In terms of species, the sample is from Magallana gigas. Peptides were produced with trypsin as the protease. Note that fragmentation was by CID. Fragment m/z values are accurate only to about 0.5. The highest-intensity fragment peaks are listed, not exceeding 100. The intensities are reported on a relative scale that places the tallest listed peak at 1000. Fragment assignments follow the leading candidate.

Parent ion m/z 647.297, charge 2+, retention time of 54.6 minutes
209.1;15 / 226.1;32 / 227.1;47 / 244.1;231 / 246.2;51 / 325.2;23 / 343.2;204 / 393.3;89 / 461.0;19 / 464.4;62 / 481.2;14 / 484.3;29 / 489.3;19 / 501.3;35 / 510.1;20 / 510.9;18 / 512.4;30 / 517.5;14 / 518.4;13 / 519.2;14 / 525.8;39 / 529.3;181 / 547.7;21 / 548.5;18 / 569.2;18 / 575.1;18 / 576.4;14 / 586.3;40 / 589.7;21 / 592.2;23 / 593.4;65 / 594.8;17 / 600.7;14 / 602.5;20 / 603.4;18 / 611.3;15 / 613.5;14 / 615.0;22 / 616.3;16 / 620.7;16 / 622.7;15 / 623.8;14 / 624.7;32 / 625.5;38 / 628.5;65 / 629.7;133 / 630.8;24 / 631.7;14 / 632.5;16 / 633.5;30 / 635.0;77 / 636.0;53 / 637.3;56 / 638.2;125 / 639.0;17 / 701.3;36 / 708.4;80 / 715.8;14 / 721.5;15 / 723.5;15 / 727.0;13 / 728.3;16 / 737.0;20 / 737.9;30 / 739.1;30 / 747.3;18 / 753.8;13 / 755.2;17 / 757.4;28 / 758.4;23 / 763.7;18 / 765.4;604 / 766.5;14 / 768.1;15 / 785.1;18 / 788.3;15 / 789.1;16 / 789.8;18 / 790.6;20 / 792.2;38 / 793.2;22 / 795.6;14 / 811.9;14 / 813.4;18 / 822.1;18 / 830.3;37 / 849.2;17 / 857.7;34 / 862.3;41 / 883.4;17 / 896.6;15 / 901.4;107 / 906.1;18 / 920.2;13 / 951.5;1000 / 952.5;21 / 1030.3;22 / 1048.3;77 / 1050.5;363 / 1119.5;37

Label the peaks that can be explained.
246.2: y2; 393.3: y3; 464.4: y4; 593.4: y5; 708.4: y6; 765.4: y7; 951.5: y8; 1050.5: y9; 525.8: y9^2; 244.1: b2; 343.2: b3; 529.3: b4; 586.3: b5; 701.3: b6; 830.3: b7; 901.4: b8; 1119.5: b10; 226.1: b2-H2O; 227.1: b2-NH3; 325.2: b3-H2O; 512.4: b4-NH3; 501.3: a4; 638.2: prec-H2O^2; 766.5: y7 M+1; 952.5: y8 M+1

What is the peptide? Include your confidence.
DQVWGDEAFAR - very high

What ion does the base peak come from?
The annotation at m/z 951.5 is y8, which stands for the last 8 residues (WGDEAFAR), charge 1+.

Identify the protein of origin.
Uncharacterized protein (CGI_10012426, K1QY09), residues 66 to 76; number of other genes with the same peptide: 6.

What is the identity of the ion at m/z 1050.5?
m/z 1050.5 is assigned as y9, that is, the last 9 residues (VWGDEAFAR), charge 1+.

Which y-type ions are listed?
y2, y3, y4, y5, y6, y7, y8 and y9.